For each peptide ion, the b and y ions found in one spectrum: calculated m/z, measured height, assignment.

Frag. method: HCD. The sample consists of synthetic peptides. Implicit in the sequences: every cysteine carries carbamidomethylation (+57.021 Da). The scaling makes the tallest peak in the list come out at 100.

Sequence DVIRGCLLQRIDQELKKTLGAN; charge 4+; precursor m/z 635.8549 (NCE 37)
'133.061','100' <y1>
'204.098','9' <y2>
'215.103','13' <b2>
'261.119','3' <y3>
'325.194','2' <y9+++>
'351.174','3' <b6++>
'422.766','4' <y8++>
'484.288','4' <b4>
'551.317','2' <y10++>
'603.346','12' <y6>
'606.338','7' <b10++>
'662.880','3' <b11++>
'689.389','4' <b17+++>
'701.340','9' <b6>
'720.393','53' <b12++>
'723.072','8' <b18+++>
'731.441','12' <y7>
'738.411','2' <y19+++>
'760.767','4' <b19+++>
'779.774','6' <b20+++>
'784.422','17' <b13++>
'803.453','6' <b21+++>
'807.452','4' <y14++>
'814.424','11' <b7>
'848.944','30' <b14++>
'905.486','9' <b15++>
'927.508','4' <b8>
'969.533','9' <b16++>
'1055.567','3' <b9>

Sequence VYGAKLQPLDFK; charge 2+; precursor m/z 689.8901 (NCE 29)
'147.113','30' <y1>
'263.139','21' <b2>
'294.181','100' <y2>
'320.160','30' <b3>
'391.198','17' <b4>
'409.208','18' <y3>
'429.248','1' <b8++>
'494.795','10' <y8++>
'519.293','7' <b5>
'522.292','3' <y4>
'530.313','6' <y9++>
'543.303','4' <b10++>
'558.824','50' <y10++>
'619.345','65' <y5>
'632.377','19' <b6>
'640.356','67' <y11++>
'747.404','14' <y6>
'760.435','34' <b7>
'860.488','30' <y7>
'970.572','8' <b9>
'988.583','17' <y8>
'1059.620','4' <y9>
'1085.599','33' <b10>
'1116.641','36' <y10>
'1232.667','6' <b11>
'1279.704','3' <y11>

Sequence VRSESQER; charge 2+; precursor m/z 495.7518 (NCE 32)
'175.119','66' <y1>
'256.177','11' <b2>
'343.209','8' <b3>
'472.251','25' <b4>
'519.252','29' <y4>
'559.283','15' <b5>
'648.295','11' <y5>
'687.342','25' <b6>
'735.327','100' <y6>
'816.385','50' <b7>

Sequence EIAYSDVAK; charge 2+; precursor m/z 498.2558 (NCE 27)
'147.113','7' <y1>
'218.150','10' <y2>
'243.134','16' <b2>
'314.171','3' <b3>
'317.218','8' <y3>
'341.674','10' <y6++>
'377.193','13' <y7++>
'432.245','10' <y4>
'433.735','2' <y8++>
'519.277','97' <y5>
'682.341','59' <y6>
'753.378','100' <y7>
'866.462','2' <y8>

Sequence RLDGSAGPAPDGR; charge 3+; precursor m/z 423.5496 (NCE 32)
'175.119','5' <y1>
'222.614','16' <y4++>
'232.140','66' <y2>
'270.192','1' <b2>
'300.659','2' <b6++>
'306.659','10' <y6++>
'329.169','2' <b7++>
'335.169','1' <y7++>
'347.167','10' <y3>
'385.219','10' <b3>
'442.241','5' <b4>
'444.220','88' <y4>
'515.257','27' <y5>
'529.273','26' <b5>
'600.310','13' <b6>
'612.310','25' <y6>
'657.331','100' <b7>
'669.331','8' <y7>
'825.421','2' <b9>

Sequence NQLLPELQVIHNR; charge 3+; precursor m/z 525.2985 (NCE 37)
'175.119','19' <y1>
'213.614','5' <y3++>
'243.109','84' <b2>
'270.156','4' <y4++>
'289.162','23' <y2>
'319.690','2' <y5++>
'356.193','46' <b3>
'383.720','4' <y6++>
'426.221','62' <y3>
'440.262','23' <y7++>
'469.277','6' <b4>
'504.783','10' <y8++>
'539.305','84' <y4>
'553.309','100' <y9++>
'609.851','14' <y10++>
'638.373','73' <y5>
'695.372','1' <b6>
'766.432','58' <y6>
'879.516','51' <y7>
'1008.559','25' <y8>
'1105.611','30' <y9>

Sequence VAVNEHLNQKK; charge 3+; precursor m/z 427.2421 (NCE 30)
'147.113','22' <y1>
'171.113','34' <b2>
'275.208','8' <y2>
'384.224','12' <b4>
'403.266','3' <y3>
'448.751','7' <y7++>
'503.259','2' <b9++>
'505.773','54' <y8++>
'517.309','17' <y4>
'555.307','73' <y9++>
'590.825','100' <y10++>
'630.393','18' <y5>
'767.452','20' <y6>
'896.495','9' <y7>
'1010.538','12' <y8>

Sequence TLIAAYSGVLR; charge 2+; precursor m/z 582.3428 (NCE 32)
'175.119','5' <y1>
'215.139','70' <b2>
'288.203','2' <y2>
'328.223','15' <b3>
'399.260','5' <b4>
'444.293','8' <y4>
'470.297','2' <b5>
'475.277','2' <y9++>
'531.325','19' <y5>
'694.388','37' <y6>
'765.425','57' <y7>
'836.462','100' <y8>
'949.547','56' <y9>

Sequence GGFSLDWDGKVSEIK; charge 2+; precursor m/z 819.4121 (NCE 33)
'115.050','2' <b2>
'147.113','53' <y1>
'260.197','57' <y2>
'262.119','43' <b3>
'349.151','51' <b4>
'389.239','5' <y3>
'476.271','55' <y4>
'531.285','12' <y9++>
'575.340','38' <y5>
'577.262','15' <b6>
'588.798','24' <y10++>
'645.340','15' <y11++>
'688.856','33' <y12++>
'703.435','5' <y6>
'760.456','76' <y7>
'762.391','12' <y13++>
'875.483','71' <y8>
'878.368','9' <b8>
'1061.563','82' <y9>
'1063.484','4' <b10>
'1162.553','12' <b11>
'1176.589','100' <y10>
'1289.674','34' <y11>
'1376.706','23' <y12>
'1378.627','14' <b13>

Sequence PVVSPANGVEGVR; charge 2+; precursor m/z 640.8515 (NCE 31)
'175.119','11' <y1>
'197.128','83' <b2>
'296.197','30' <b3>
'331.209','9' <y3>
'383.229','20' <b4>
'449.741','22' <y9++>
'460.251','3' <y4>
'493.257','8' <y10++>
'616.341','11' <y6>
'730.384','9' <y7>
'801.421','10' <y8>
'898.474','100' <y9>
'985.506','84' <y10>
'1084.575','76' <y11>
'1183.643','8' <y12>

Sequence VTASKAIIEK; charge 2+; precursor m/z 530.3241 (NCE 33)
'147.113','32' <y1>
'201.123','31' <b2>
'272.160','1' <b3>
'276.155','20' <y2>
'351.231','5' <y6++>
'359.193','3' <b4>
'389.239','18' <y3>
'394.747','16' <y7++>
'430.266','40' <y8++>
'480.790','100' <y9++>
'487.287','2' <b5>
'502.324','12' <y4>
'558.325','12' <b6>
'573.361','31' <y5>
'671.409','16' <b7>
'701.456','16' <y6>
'784.493','8' <b8>
'788.488','45' <y7>
'859.525','71' <y8>
'913.535','4' <b9>
'960.572','30' <y9>